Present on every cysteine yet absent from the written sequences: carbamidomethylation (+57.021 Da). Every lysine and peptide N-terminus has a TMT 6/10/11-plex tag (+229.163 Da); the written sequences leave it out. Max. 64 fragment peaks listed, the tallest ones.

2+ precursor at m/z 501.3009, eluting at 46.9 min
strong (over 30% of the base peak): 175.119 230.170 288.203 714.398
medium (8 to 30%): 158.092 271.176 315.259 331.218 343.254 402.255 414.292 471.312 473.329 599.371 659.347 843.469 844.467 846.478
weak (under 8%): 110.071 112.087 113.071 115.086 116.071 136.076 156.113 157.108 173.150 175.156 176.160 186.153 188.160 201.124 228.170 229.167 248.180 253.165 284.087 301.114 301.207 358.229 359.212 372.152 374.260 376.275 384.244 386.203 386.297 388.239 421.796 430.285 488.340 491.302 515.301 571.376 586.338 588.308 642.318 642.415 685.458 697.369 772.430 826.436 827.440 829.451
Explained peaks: y1 = 175.119; y2 = 288.203; y5 = 588.308; y6 = 659.347; b1 = 343.254; b2 = 414.292; b3 = 471.312; b4 = 599.371; b5 = 714.398; y1-H2O = 157.108; y1-NH3 = 158.092; y2-NH3 = 271.176; y3-NH3 = 386.203; y6-NH3 = 642.318; b5-NH3 = 697.369; a1 = 315.259; a2 = 386.297; a4 = 571.376; internal-GQD = 301.114; internal-AGQD = 372.152; imm(R-NH3) = 112.087; tag ion = 230.170
Match: IAGQDLR, 98%
Modified residues: only the fixed ones | Elemental formula: C40[13C]4H77N12[15N]O13 | Calculated monoisotopic mass: 1000.5868 Da | Intensity explained: 66% | Backbone bonds with an ion: 6 of 6 | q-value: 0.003 | From protein: Leucine-rich repeat-containing protein 40 (LRRC40, Q9H9A6) | Protein positions: 7-13 | Taxon: Homo sapiens | Observed mass: 1000.587 Da | Order not fixed by the main ion series: none

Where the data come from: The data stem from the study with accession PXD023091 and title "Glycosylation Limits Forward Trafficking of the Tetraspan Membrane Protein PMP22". The sample material stems from Homo sapiens. The sample: strain: HEK293; material: cell lysate; treatment: anti-myc co-immunoprecipitation (PMP22 bait); extract: anti-myc immunoprecipitate; method: TMT 6-plex, MudPIT LC-MS/MS. The protease here was trypsin. Fragmentation | HCD.